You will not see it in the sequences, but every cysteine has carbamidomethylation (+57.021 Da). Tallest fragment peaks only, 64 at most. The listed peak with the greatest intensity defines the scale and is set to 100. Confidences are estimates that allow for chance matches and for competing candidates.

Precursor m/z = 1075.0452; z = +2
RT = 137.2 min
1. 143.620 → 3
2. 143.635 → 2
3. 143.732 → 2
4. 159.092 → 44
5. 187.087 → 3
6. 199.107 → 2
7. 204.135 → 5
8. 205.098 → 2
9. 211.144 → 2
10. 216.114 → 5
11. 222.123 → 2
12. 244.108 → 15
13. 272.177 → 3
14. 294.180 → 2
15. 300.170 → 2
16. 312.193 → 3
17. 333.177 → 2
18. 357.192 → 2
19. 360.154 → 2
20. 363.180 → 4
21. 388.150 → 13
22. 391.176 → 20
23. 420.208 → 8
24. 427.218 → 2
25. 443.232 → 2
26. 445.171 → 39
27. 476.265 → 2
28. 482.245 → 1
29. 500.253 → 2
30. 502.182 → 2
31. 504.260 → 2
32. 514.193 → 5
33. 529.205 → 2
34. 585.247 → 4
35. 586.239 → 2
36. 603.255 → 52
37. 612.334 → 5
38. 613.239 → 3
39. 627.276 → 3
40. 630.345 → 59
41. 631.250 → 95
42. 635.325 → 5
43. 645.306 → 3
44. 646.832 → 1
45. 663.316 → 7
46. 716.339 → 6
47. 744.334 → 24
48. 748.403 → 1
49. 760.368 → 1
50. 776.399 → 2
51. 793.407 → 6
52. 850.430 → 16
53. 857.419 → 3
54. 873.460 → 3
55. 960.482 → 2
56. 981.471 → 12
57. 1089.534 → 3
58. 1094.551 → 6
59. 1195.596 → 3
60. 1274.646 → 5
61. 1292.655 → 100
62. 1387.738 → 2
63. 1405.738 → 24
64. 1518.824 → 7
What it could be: {"(-17.03)-QEFGWIIPTLMGYPLSEGK": "good"}
Elemental formula: C102H149N21O28S
Calculated mass: 2148.0602 Da
From protein: Carboxylesterase 1D (Ces1d, P16303)
Protein positions: 352-370
Order not fixed by the main ion series: Q1-F3, P14-L15, G18-K19
Peaks accounted for:
159.092	imm(W)
199.107	int PT
204.135	y2
205.098	int FG
211.144	int IP
216.114	int GW-CO
244.108	int GW
272.177	int WI-CO
294.180	int IPT-H2O
300.170	int WI
312.193	int IPT
333.177	y3
357.192	int GWI
360.154	a3
388.150	b3
391.176	int FGW
420.208	y4
427.218	int PLSE
443.232	int PTLM
445.171	b4
500.253	int PTLMG
504.260	int FGWI
603.255	a5
612.334	y6-H2O
613.239	b5-H2O
630.345	y6
631.250	b5
646.832	y12++
663.316	int PTLMGY
716.339	a6
744.334	b6
793.407	y7
850.430	y8
857.419	b7
981.471	y9
1094.551	y10
1195.596	y11
1274.646	y12-H2O
1292.655	y12
1387.738	y13-H2O
1405.738	y13
1518.824	y14

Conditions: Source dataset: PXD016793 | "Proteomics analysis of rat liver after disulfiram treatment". The biological source of the sample is Rattus norvegicus. Experimental condition: strain: Sprague-Dawley; material: liver; treatment: none (standard diet alone); dose: 0 mg/kg body weight; medium: standard diet; time: 12 weeks. Protein cleavage by trypsin. Instrument and fragmentation method: Q Exactive, HCD.